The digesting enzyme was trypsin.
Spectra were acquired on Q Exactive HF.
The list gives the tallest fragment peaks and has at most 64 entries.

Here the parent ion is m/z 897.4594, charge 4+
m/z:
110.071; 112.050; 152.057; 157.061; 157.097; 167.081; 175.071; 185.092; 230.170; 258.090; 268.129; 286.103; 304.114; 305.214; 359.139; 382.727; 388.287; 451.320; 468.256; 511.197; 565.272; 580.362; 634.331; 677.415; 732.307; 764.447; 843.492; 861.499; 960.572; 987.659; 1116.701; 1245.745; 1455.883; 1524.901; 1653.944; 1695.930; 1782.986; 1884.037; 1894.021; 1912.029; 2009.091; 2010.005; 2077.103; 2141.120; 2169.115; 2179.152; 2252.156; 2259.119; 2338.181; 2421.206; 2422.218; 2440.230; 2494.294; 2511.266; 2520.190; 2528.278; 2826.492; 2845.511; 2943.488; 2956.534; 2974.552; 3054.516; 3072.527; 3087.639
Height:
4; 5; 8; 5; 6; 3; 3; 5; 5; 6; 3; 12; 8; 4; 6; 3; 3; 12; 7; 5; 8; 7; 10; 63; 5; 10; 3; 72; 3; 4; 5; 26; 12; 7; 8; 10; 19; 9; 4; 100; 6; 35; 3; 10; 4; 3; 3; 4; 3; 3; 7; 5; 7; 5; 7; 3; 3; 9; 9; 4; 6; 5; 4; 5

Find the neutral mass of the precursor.
Mass (neutral) 3585.808 Da, computed as (m/z − 1.00728) × 4.

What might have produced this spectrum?
[TMTpro]-HIK[TMTpro]EEPLS[Phospho]EEEPC[Carbamidomethyl]TSTAVPSPEK[TMTpro] (0.98)

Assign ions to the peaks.
451.320 is y1; 580.362 is y2; 677.415 is y3; 764.447 is y4; 382.727 is y4^2+; 861.499 is y5; 960.572 is y6; 987.659 is b3; 1116.701 is b4; 1245.745 is b5; 1455.883 is b7; 2010.005 is b11; 843.492 is y5-H2O; 1524.901 is b8-H3PO4; 1653.944 is b9-H3PO4; 1782.986 is b10-H3PO4; 1912.029 is b11-H3PO4; 2009.091 is b12-H3PO4; 2169.115 is b13-H3PO4; 157.097 is int. PS-CO; 167.081 is int. PS-H2O; 185.092 is int. PS; 258.090 is int. PC[Carbamidomethyl]; 359.139 is int. PC[Carbamidomethyl]T; 110.071 is immonium H; 305.214 is cleaved tag

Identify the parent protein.
Nucleolar protein 58 (Nop58, Q9QZ86), residues 500 to 522.